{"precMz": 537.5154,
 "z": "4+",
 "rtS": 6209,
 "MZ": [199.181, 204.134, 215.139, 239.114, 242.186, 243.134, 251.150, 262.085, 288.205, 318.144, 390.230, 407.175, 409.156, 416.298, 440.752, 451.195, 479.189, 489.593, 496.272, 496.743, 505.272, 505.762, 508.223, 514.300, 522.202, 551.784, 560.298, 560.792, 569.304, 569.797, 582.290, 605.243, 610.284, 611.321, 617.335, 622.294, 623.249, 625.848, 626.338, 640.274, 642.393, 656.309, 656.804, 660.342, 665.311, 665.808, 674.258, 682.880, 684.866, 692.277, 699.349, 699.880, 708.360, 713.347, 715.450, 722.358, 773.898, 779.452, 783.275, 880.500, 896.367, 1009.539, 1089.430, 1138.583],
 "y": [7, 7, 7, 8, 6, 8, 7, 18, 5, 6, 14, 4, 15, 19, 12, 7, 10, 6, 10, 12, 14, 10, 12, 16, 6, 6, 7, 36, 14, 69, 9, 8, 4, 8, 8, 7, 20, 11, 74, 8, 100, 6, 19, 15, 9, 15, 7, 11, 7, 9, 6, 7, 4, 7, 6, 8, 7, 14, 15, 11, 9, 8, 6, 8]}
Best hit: TC(+57.02)FVDC(+57.02)LIEQ(+0.98)THPEIRK
Conf.: 0.99
Other candidates: n/a
PTMs: carbamidomethylation on C2, carbamidomethylation on C6 and deamidation on Q10
Chemical formula: C92H147N25O30S2
Precursor error: +6.4 ppm
Taxon: Homo sapiens
Interpreted peaks:
416.30: y(3)
642.39: y(5)
779.45: y(6)
390.23: y(6)^2+
880.50: y(7)
440.75: y(7)^2+
1009.54: y(8)
505.27: y(8)^2+
1138.58: y(9)
569.80: y(9)^2+
626.34: y(10)^2+
682.88: y(11)^2+
262.09: b(2)
409.16: b(3)
508.22: b(4)
623.25: b(5)
783.28: b(6)
896.37: b(7)
496.27: y(8)-H2O^2+
560.79: y(9)-H2O^2+
617.34: y(10)-H2O^2+
605.24: b(5)-H2O
215.14: internal IE-CO
239.11: internal TH
243.13: internal IE
407.18: internal C(+57.02)FV
522.20: internal C(+57.02)FVD

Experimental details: In terms of species, the sample is from Homo sapiens. Proteolysis: trypsin. Fragmentation = HCD.